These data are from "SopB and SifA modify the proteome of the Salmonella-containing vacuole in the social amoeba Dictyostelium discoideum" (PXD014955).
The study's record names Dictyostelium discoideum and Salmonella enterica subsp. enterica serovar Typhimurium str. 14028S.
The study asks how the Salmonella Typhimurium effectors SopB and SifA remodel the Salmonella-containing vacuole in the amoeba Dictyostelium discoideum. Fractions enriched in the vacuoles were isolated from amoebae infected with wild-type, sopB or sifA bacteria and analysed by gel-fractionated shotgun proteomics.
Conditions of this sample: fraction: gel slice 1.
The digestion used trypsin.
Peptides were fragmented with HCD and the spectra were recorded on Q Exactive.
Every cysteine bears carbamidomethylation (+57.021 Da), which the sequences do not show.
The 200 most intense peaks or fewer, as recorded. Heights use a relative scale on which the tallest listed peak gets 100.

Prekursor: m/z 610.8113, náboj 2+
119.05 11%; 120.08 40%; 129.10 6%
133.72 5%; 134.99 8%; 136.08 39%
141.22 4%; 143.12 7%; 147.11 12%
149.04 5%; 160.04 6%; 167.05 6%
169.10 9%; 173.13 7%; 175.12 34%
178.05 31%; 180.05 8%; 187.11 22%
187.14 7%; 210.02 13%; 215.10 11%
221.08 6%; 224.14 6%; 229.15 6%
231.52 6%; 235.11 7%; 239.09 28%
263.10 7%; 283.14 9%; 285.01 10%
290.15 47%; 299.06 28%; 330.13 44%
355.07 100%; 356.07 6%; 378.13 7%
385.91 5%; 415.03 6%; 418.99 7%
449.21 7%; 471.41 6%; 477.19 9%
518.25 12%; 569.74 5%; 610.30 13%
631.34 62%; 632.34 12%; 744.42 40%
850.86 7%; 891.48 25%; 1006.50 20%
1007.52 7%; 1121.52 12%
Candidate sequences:
1. VDDFILLDDR (99%)
Formula: C54H85N13O19
Monoisotopic mass: 1219.6085 Da
Share of listed intensity explained: 46%
Bonds covered: 8 of 9
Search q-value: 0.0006
Protein's organism: Dictyostelium discoideum
Measured neutral mass: 1219.608 Da
Stretches of unproven order: L7-D8
Ions assigned: 631.34 y5, 290.15 y2, 330.13 b3, 120.08 immonium F, 744.42 y6, 175.12 y1, 891.48 y7, 187.11 a2, 1006.50 y8, 518.25 y4, 1121.52 y9, 215.10 b2, 477.19 b4, 235.11 int(DF-CO), 263.10 int(DF), 378.13 int(DDF)